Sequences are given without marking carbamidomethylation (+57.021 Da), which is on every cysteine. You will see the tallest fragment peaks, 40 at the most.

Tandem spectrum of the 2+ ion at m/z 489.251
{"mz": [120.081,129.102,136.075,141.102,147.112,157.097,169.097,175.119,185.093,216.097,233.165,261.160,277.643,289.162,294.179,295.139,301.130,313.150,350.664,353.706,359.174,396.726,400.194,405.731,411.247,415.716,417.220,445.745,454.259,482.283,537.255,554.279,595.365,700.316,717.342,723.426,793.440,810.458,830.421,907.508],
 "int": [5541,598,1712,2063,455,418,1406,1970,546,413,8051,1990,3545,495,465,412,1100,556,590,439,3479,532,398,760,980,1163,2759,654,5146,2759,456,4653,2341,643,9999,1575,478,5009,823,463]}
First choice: FIYHQNR - very strong, 99%
Mods: none
Monoisotopic mass: 976.4879 Da
Explained intensity: 63%
Bonds covered: 6 of 6
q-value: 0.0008
Source protein: Hephaestin (cp, A0A8C4EIT7)
Protein positions: 651-657
Species: Dicentrarchus labrax
Precursor neutral mass: 976.487 Da
Interpreted peaks: 175.119 = y1 +R, 289.162 = y2 +N, 417.220 = y3 +Q, 554.279 = y4 +H, 277.643 = y4^2, 717.342 = y5 +Y, 359.174 = y5^2, 830.421 = y6 +I, 415.716 = y6^2, 261.160 = b2 +FI, 400.194 = y3-17, 537.255 = y4-17, 700.316 = y5-17, 350.664 = y5-17^2, 233.165 = a2, 301.130 = internal YH, 120.081 = imm(F), 136.075 = imm(Y)

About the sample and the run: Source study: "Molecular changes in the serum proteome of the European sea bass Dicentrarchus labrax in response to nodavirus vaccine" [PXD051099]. Organism(s): Dicentrarchus labrax. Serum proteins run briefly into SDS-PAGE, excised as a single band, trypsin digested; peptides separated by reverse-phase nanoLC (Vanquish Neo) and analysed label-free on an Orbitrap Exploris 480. Protein digestion was performed with trypsin. The data come from Orbitrap Exploris 480.